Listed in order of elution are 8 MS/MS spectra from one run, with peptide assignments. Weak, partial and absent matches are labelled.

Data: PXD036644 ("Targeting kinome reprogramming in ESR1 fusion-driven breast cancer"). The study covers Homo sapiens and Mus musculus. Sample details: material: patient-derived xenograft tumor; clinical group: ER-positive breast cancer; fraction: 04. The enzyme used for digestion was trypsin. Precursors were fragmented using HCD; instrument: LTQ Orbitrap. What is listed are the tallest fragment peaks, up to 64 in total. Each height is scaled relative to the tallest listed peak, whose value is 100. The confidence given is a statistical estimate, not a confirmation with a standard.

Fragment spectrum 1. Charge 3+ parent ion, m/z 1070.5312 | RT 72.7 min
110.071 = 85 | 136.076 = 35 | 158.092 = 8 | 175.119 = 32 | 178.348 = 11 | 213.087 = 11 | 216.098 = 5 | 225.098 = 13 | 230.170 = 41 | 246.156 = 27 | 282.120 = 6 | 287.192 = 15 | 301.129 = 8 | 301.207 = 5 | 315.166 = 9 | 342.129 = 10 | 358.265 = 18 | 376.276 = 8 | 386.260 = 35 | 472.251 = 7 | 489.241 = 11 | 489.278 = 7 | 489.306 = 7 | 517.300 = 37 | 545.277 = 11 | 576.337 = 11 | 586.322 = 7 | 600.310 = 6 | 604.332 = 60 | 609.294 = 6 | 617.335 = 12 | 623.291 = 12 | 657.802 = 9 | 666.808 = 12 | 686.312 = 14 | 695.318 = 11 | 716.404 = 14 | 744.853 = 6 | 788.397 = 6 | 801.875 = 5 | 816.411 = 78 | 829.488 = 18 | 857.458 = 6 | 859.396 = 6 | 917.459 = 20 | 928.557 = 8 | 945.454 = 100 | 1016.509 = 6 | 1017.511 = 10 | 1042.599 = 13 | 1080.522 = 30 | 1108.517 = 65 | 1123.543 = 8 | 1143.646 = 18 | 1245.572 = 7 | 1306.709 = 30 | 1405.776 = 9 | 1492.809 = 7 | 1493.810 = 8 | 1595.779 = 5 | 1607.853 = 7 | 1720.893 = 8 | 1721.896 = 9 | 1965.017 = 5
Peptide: [+229.1629]-GVMSPDEYHSGVNN[+0.9840]SVYTNVLVQNSLR, probability 60% / [+229.1629]-GVMSPDEYHSGVNNSVYTNVLVQNSLR isolated at M+1, probability 30%
Explained peaks (first sequence):
945.454  b7
110.071  Imm-H
816.411  b6
1108.517  b8
604.332  b4
230.170  cleaved tag
517.300  b3
136.076  Imm-Y
386.260  b2
175.119  y1
1306.709  y11
1080.522  a8
917.459  a7
358.265  a2
1143.646  y10
829.488  y7
287.192  b1
716.404  y6
686.312  b11-H2O^2+
225.098  int(HS)
1042.599  y9
617.335  y5
623.291  b9^2+
666.808  b10^2+
695.318  b11^2+
213.087  int(PD)
576.337  a4
342.129  int(PDE)
315.166  int(TNV)
657.802  b10-H2O^2+
1405.776  y12
1493.810  y13 13C
158.092  y1-NH3
928.557  y8
301.129  int(YH)
1245.572  b9
489.306  a3
586.322  b4-H2O
472.251  y4-NH3
489.278  y4
1492.809  y13
282.120  int(HSG)
600.310  y5-NH3
744.853  b12^2+
859.396  b14^2+
216.098  int(TN)
801.875  b13^2+
1965.017  y18

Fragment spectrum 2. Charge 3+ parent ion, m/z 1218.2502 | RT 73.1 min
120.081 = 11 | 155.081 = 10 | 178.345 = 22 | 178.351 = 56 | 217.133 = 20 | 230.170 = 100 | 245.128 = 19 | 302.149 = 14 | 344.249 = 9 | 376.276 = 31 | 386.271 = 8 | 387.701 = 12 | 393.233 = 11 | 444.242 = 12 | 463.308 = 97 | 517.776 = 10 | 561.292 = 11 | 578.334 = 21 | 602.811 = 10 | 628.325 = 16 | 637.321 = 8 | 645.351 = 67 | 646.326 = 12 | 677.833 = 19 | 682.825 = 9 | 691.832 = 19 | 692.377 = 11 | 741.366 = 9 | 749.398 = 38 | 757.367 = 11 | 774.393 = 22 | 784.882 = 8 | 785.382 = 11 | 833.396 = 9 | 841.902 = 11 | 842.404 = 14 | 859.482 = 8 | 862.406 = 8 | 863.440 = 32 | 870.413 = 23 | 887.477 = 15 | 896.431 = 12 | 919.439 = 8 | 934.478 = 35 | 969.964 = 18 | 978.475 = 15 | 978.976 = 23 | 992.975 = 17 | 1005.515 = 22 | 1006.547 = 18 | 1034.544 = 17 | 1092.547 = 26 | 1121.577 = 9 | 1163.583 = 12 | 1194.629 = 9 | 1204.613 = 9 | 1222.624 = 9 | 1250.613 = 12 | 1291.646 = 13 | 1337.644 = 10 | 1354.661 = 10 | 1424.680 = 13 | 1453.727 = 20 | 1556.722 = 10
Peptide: [+229.1629]-RGSDELFSTC[+57.0215]VSNGPFIMSSSASAANGNDSK[+229.1629] isolated at M+1, probability 90% / [+229.1629]-RGSDELFSTC[+57.0215]VSN[+0.9840]GPFIMSSSASAANGNDSK[+229.1629], probability 10%
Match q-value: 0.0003
Explained peaks (first sequence):
230.170  cleaved tag
463.308  y2
645.351  b4
749.398  y5
934.478  y7
863.440  y6
376.276  y1
1092.547  y9
870.413  b14^2+
774.393  b5
1005.515  y8
578.334  y3
217.133  int(PF-CO)
691.832  b10^2+
245.128  int(PF)
1006.547  a7
1034.544  b7
628.325  b4-NH3
887.477  b6
302.149  int(GPF)
842.404  b13^2+ 13C
1424.680  y13
1250.613  y11
1163.583  y10
387.701  b5^2+
444.242  b6^2+
561.292  b8^2+
692.377  y4
785.382  b12^2+ 13C
120.081  Imm-F
841.902  b13^2+
757.367  b5-NH3
1337.644  y12
155.081  int(GP)
602.811  b9-H2O^2+
517.776  b7^2+
1121.577  b8
1194.629  a9
1222.624  b9
1204.613  b9-H2O
833.396  b13-NH3^2+
682.825  b10-H2O^2+
741.366  b11^2+
784.882  b12^2+
859.482  a6
386.271  b1

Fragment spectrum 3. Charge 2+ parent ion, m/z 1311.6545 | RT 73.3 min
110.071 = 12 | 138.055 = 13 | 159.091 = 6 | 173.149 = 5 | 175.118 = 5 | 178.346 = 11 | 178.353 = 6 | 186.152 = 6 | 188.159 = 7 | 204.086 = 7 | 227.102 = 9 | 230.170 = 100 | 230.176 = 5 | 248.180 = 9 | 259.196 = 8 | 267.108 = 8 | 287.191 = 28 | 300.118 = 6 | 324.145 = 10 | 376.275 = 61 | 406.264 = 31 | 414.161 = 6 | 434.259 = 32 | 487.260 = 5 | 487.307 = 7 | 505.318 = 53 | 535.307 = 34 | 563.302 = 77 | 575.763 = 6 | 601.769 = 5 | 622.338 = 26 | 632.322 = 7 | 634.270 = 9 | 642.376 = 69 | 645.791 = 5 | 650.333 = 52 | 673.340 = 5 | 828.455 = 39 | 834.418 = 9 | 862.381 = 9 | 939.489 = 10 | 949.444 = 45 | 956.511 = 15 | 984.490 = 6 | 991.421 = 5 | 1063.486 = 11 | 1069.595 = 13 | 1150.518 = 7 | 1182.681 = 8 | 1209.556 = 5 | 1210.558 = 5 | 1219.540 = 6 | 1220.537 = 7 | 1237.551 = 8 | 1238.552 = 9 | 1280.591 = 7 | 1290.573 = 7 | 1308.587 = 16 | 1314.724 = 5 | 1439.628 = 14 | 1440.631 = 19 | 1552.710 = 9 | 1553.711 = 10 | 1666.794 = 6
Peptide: [+229.1629]-GFESPSDNSSAMLLQWHEK[+229.1629] isolated at M+1, probability 99%
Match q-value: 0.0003
Explained peaks:
230.170  cleaved tag
563.302  b3
642.376  y3
376.275  y1
505.318  y2
650.333  b4
949.444  b7
828.455  y4
535.307  a3
434.259  b2
406.264  a2
287.191  b1
622.338  a4
1440.631  b12 13C
1308.587  b11
956.511  y5
1439.628  b12
1069.595  y6
110.071  Imm-H
1063.486  b8
1553.711  b13 13C
939.489  y5-NH3
324.145  int(WH)
1238.552  b10 13C
1552.710  b13
834.418  b6
1237.551  b10
259.196  a1
267.108  int(HE)
1182.681  y7
1150.518  b9
1290.573  b11-H2O
1280.591  a11
487.307  y2-H2O
632.322  b4-H2O
1220.537  b10-H2O 13C
159.091  Imm-W
414.161  int(PSDN)
1219.540  b10-H2O
300.118  int(PSD)
1210.558  a10 13C
1209.556  a10

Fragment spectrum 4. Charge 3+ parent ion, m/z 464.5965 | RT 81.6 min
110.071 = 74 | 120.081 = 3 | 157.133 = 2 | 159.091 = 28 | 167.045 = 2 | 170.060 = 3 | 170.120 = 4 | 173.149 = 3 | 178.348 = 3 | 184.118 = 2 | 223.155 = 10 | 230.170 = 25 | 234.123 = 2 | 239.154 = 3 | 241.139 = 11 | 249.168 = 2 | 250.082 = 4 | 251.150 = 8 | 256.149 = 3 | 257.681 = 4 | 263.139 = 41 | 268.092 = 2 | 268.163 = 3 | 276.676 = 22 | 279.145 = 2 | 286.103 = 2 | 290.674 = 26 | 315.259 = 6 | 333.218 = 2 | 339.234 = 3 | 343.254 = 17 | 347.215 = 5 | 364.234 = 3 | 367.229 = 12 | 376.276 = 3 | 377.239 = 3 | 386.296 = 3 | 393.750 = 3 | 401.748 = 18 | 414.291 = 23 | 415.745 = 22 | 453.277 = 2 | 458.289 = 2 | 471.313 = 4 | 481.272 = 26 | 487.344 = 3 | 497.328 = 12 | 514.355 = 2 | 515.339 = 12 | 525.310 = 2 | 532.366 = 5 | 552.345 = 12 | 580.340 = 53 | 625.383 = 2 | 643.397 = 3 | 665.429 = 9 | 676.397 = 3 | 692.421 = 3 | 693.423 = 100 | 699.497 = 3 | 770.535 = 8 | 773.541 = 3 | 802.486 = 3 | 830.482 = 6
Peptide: [+229.1629]-HNVLHLWPF, probability 95%
Error: -2.6 ppm | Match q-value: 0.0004
Explained peaks:
693.423  b4
110.071  Imm-H
580.340  b3
263.139  y2
159.091  Imm-W
290.674  b3^2+
481.272  b2
230.170  cleaved tag
415.745  b5^2+
367.229  b1
552.345  a3
241.139  b2^2+
223.155  int(LH-CO)
665.429  a4
251.150  int(LH)
830.482  b5
347.215  b4^2+
120.081  Imm-F
802.486  a5
339.234  a1
364.234  int(LHL)
676.397  b4-NH3
184.118  b1^2+
453.277  a2

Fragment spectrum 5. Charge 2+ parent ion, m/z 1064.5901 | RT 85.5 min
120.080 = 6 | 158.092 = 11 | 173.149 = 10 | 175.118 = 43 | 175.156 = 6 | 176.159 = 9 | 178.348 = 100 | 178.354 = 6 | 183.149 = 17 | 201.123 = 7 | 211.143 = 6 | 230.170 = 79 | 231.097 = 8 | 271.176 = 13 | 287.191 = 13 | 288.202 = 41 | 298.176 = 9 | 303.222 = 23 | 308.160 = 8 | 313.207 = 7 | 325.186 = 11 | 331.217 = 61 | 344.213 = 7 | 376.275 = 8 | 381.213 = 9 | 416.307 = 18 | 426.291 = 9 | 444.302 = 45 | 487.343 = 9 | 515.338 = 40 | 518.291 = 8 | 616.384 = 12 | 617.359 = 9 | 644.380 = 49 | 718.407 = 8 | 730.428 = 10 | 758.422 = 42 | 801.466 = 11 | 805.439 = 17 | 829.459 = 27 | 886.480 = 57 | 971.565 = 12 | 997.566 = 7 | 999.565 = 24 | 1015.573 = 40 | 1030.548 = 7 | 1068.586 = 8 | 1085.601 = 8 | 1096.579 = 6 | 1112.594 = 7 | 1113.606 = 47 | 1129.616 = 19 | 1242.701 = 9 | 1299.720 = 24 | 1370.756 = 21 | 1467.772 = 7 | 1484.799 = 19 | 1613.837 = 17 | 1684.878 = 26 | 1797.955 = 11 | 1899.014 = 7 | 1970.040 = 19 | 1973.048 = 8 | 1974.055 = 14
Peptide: [+229.1629]-TLAENAGLNPISTVTELR, probability 99%
Error: -3.8 ppm | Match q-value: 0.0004
Explained peaks:
230.170  cleaved tag
331.217  b1
886.480  b7
644.380  b4
1113.606  b9
444.302  b2
175.118  y1
758.422  b5
288.202  y2
515.338  b3
1015.573  y9
829.459  b6
1684.878  y16
999.565  b8
1299.720  y12
303.222  a1
1370.756  y13
1129.616  y10
1484.799  y14
416.307  a2
183.149  int(PI-CO)
805.439  y7
1613.837  y15
271.176  y2-NH3
971.565  a8
616.384  a4
1797.955  y17
158.092  y1-NH3
801.466  a6
325.186  int(LNP)
730.428  a5
487.343  a3
426.291  b2-H2O
617.359  y5
298.176  int(PIS)
1242.701  y11
518.291  y4
718.407  y6
231.097  int(TE)
1467.772  y14-NH3
997.566  y9-H2O
201.123  int(IS)
1112.594  y10-NH3
211.143  int(PI)
1096.579  b9-NH3

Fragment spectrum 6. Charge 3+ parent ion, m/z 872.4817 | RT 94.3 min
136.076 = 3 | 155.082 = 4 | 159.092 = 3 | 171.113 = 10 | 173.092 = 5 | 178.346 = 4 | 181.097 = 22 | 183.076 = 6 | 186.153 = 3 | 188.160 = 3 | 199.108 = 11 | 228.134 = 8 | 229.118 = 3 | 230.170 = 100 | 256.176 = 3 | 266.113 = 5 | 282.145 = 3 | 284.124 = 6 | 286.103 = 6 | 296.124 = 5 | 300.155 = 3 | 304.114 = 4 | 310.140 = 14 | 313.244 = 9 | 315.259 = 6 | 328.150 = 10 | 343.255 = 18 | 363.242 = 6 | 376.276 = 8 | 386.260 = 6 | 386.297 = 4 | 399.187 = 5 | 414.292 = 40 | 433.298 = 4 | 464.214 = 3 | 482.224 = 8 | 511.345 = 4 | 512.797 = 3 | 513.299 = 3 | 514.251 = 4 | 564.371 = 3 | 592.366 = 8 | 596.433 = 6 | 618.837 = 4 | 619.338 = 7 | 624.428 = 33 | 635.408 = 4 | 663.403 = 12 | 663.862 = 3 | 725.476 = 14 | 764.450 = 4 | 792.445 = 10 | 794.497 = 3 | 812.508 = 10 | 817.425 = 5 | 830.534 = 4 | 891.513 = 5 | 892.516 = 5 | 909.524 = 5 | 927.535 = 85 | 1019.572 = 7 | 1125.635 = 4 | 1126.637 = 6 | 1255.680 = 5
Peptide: [+229.1629]-LAPITSDPTEATAVGAVEAS[-18.0106]FK[+229.1629], probability 85%
Error: -1.0 ppm | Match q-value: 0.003
Explained peaks:
230.170  cleaved tag
927.535  b7
414.292  b2
624.428  b4
181.097  int(PT-H2O)
343.255  b1
725.476  b5
310.140  int(PTE-H2O)
663.403  y4
199.108  int(PT)
792.445  y5
171.113  int(AV)
328.150  int(PTE)
812.508  b6
376.276  y1
592.366  y3
228.134  int(AVG)
1019.572  y8
315.259  a1
596.433  a4
286.103  int(TSD-H2O)
1126.637  b9 13C
892.516  y6 13C
891.513  y6
909.524  b7-H2O
173.092  int(AT)
399.187  int(PTEA)
511.345  b3
1125.635  b9
386.297  a2
155.082  int(AT-H2O)
514.251  int(PITSD)
304.114  int(TSD)
300.155  int(AVE)
794.497  b6-H2O
229.118  int(VE)
282.145  int(AVE-H2O)

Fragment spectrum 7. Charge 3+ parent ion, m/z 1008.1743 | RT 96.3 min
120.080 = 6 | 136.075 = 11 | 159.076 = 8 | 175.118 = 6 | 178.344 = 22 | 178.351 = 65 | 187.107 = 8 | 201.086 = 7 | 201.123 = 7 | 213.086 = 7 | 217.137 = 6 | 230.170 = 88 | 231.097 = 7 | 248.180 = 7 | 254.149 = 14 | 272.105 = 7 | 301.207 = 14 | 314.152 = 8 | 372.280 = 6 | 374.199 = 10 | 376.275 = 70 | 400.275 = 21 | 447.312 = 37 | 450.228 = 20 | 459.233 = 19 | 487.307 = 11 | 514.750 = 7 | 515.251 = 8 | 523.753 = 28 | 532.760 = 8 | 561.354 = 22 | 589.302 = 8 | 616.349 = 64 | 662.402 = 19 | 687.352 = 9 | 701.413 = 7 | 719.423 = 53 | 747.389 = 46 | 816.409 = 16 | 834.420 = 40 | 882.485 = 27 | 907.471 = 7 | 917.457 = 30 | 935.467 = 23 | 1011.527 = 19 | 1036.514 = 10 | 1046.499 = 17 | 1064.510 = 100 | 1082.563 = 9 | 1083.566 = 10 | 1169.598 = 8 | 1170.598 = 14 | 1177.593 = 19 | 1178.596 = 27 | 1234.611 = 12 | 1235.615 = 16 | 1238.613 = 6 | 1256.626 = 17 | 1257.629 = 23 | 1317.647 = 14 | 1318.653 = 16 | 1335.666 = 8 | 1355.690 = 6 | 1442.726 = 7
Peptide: [+229.1629]-AVSEMSTEIGTMISVSSAEYGTNAK[+229.1629] isolated at M+1, probability 99%
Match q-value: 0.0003
Explained peaks:
1064.510  b8
230.170  cleaved tag
376.275  y1
616.349  b4
719.423  y5
747.389  b5
834.420  b6
447.312  y2
917.457  b7-H2O
882.485  y6
1178.596  b9 13C
935.467  b7
1257.629  y10 13C
561.354  y3
400.275  b2
1177.593  b9
1011.527  y7
662.402  y4
1046.499  b8-H2O
1256.626  y10
1318.653  b11-H2O 13C
816.409  b6-H2O
1235.615  b10 13C
1170.598  y9 13C
301.207  b1
1317.647  b11-H2O
1234.611  b10
487.307  b3
136.075  Imm-Y
1083.566  y8 13C
1036.514  a8
1082.563  y8
159.076  int(GT)
1169.598  y9
1335.666  b11
187.107  int(VS)
701.413  y5-H2O
201.123  int(IS)
231.097  int(TE)
1442.726  y12
201.086  int(AE)
907.471  a7
213.086  int(TE-H2O)
1238.613  y10-H2O
1355.690  y11
372.280  a2

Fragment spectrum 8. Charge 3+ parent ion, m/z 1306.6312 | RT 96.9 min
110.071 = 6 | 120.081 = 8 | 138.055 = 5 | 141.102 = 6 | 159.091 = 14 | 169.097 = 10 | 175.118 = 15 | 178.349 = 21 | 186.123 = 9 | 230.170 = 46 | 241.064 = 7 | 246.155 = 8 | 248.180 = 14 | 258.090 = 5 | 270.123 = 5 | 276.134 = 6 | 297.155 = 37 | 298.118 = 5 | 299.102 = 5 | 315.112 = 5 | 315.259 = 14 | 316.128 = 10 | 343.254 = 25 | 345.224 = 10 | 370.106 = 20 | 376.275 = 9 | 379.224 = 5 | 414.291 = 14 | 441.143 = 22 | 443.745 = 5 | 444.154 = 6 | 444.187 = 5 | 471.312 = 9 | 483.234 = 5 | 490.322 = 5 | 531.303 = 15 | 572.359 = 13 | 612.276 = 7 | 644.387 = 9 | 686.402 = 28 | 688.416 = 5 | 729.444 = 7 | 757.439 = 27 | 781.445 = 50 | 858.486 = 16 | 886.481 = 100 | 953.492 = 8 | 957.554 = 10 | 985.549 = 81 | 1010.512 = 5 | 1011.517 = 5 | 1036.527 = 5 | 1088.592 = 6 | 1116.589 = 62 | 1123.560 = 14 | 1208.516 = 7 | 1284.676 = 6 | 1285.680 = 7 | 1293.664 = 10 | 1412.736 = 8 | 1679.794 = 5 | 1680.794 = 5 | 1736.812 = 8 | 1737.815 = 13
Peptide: [+229.1629]-IAGTNAEVMPAQWEFQIGPC[+57.0215]EGISM[+15.9949]GDHLWVAR isolated at M+2, probability 75% / [+229.1629]-IAGTNAEVMPAQW[+15.9949]EFQIGPC[+57.0215]EGISMGDHLWVAR isolated at M+2, probability 10% / [+229.1629]-IAGTNAEVMPAQWEFQIGP[+15.9949]C[+57.0215]EGISMGDHLWVAR isolated at M+2, probability 10%
Explained peaks (first sequence):
886.481  b7
985.549  b8
1116.589  b9
781.445  y6
230.170  cleaved tag
297.155  int(PAQ)
686.402  b5
757.439  b6
343.254  b1
858.486  a7
531.303  y4
175.118  y1
159.091  Imm-W
414.291  b2
315.259  a1
1123.560  y10-CH4SO
1737.815  y16-CH4SO 13C
572.359  b4
1293.664  y12-CH4SO
169.097  int(PA)
957.554  a8
345.224  y3
316.128  int(WE)
644.387  y5
471.312  b3
1736.812  y16-CH4SO
953.492  y8
246.155  y2
1412.736  b12
120.081  Imm-F
612.276  int(PAQWE)
1285.680  b11 13C
729.444  a6
444.154  int(GPC[+57.0215]E)
276.134  int(FQ)
110.071  Imm-H
1088.592  a9
141.102  int(PA-CO)
1284.676  b11
1680.794  y15-CH4SO 13C
298.118  int(WE-H2O)
444.187  int(QWE)
315.112  int(GPC[+57.0215])
1036.527  y9-CH4SO
258.090  int(PC[+57.0215])
483.234  int(PAQW)
1679.794  y15-CH4SO